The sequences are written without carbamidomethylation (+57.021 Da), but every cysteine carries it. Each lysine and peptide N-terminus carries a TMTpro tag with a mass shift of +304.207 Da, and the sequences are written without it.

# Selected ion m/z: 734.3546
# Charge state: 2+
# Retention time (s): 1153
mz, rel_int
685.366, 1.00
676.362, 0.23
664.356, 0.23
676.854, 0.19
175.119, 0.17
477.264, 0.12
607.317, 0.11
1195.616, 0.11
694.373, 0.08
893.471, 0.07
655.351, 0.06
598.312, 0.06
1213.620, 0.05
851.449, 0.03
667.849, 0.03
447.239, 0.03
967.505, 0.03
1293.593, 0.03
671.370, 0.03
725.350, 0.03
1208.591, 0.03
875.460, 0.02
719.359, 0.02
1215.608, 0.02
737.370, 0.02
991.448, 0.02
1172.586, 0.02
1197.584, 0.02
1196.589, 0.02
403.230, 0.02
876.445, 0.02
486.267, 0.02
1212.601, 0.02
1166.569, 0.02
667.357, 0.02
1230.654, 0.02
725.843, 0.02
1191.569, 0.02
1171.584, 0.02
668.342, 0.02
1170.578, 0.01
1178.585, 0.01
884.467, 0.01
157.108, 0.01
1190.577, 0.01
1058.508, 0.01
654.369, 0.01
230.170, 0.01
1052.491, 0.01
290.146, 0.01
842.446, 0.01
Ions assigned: parent-H3PO4++ at 685.366 | y1 at 175.119 | b2 at 477.264 | b8-H3PO4 at 1195.616 | y7-H3PO4 at 893.471 | b8-H3PO4++ at 598.312 | y7-H3PO4++ at 447.239 | b6-H3PO4 at 967.505 | b8 at 1293.593 | parent-H2O++ at 725.350 | y7 at 991.448 | y3 at 403.230 | y4-H3PO4 at 486.267 | parent-NH3++ at 725.843 | b5 at 884.467 | y1-H2O at 157.108 | y2 at 290.146
Ranking: {"GDHNRT[+79.9663]LDR": "firm"}
Formula: C50[13C]7H96N19[15N]2O22P
Calculated monoisotopic mass: 1466.6952 Da
Precursor mass error: -0.4 ppm
Cleavages seen: 5 of 8
Protein: Catenin delta-1 (CTNND1, O60716)
Organism: Homo sapiens
Observed mass: 1466.695 Da

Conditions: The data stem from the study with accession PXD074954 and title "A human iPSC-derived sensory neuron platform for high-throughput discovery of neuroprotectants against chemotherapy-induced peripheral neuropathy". Sample: Homo sapiens. The sample: run type: fraction series; extract: Fe-NTA phosphopeptide enrichment; fraction: 7. Protease: trypsin. Mass spectrometer Orbitrap Ascend, fragmentation HCD.